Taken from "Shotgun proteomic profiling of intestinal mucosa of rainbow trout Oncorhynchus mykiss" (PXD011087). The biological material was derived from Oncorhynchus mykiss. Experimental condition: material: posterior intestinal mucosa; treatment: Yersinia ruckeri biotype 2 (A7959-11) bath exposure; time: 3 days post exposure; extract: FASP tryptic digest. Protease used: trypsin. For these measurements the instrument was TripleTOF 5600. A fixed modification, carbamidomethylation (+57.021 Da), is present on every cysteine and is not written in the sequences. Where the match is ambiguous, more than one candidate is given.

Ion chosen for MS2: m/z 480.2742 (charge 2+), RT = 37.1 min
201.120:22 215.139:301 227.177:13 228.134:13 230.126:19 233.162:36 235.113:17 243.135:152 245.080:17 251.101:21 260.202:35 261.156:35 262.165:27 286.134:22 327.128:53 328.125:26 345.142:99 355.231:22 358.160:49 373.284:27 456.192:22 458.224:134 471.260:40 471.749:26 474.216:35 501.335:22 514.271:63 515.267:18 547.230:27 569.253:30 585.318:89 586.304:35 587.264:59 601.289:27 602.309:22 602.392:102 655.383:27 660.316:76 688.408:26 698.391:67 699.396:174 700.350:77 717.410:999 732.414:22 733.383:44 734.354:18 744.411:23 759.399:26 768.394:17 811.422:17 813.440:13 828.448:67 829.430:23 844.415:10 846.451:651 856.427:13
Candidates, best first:
1) LEDTQLIK 0.99
Elemental formula: C42H74N10O15 | Monoisotopic mass: 958.5335 Da | Error: +0.3 ppm | Bonds covered: 7 of 7
Peaks accounted for:
260.202  y2
373.284  y3
501.335  y4
602.392  y5
717.410  y6
846.451  y7
243.135  b2
358.160  b3
587.264  b5
700.350  b6
813.440  b7
699.396  y6-18
828.448  y7-18
829.430  y7-17
569.253  b5-18
215.139  a2
471.260  p-18^2+
227.177  int. LI
327.128  int. DTQ-18
345.142  int. DTQ
355.231  int. QLI
458.224  int. DTQL